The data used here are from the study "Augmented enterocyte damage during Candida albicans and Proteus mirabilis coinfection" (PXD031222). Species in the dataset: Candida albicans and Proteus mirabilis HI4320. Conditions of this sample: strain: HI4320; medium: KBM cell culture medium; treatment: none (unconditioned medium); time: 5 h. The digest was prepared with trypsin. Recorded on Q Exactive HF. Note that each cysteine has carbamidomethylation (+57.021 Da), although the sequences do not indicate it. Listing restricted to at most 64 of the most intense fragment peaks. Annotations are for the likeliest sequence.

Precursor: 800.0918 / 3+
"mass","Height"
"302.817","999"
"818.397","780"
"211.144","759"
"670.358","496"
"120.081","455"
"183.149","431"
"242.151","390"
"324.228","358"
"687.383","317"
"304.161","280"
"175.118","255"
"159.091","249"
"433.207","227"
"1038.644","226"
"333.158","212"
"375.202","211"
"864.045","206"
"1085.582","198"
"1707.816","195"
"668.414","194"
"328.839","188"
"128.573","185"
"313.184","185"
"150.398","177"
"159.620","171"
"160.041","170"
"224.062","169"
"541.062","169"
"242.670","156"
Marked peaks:
175.118,y1
304.161,y2
433.207,y3
818.397,y7
242.151,b2
313.184,b3
687.383,b6
670.358,b6-NH3
324.228,internal-ILP
375.202,internal-FNI
120.081,imm(F)
Best match: QLAFNILPLLVDNEGSIQEER, fairly confident
Modified residues: none | Chemical formula: C106H172N28O35 | Calculated mass: 2397.2540 Da | Error: -0.2 ppm | Protein's organism: Proteus mirabilis | Order not shown by the fragments: Q1-L2, F4-I6, L7-E14, G15-Q18